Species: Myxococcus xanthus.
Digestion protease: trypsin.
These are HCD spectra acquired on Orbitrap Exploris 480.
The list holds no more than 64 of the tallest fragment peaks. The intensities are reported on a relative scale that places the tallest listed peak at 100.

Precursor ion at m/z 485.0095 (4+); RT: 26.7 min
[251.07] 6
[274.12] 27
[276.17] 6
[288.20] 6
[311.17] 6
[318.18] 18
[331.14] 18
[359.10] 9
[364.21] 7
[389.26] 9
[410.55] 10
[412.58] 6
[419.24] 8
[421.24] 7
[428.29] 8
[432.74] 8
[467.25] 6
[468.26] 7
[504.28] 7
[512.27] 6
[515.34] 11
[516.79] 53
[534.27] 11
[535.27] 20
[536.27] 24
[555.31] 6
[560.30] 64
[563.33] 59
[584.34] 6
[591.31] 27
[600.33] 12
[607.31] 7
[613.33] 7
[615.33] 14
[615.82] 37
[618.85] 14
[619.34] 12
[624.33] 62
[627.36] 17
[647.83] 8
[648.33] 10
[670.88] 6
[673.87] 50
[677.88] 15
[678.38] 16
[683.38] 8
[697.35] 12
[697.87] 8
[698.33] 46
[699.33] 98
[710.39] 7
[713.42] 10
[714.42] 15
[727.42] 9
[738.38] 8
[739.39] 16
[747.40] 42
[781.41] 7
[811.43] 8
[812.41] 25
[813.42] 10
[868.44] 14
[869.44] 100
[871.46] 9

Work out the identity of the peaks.
515.34 y4, 727.42 y6, 364.21 y6++, 432.74 y7++, 468.26 y8++, 516.79 y9++, 560.30 y10++, 624.33 y11++, 673.87 y12++, 747.40 y13++, 555.31 y15+++, 274.12 b2, 331.14 b3, 710.39 y6-NH3, 615.33 y11-H2O++, 615.82 y11-NH3++, 318.18 internal GIF

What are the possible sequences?
SWGIFVQSPAHPDALRR, probability 0.99

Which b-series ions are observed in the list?
b2 and b3.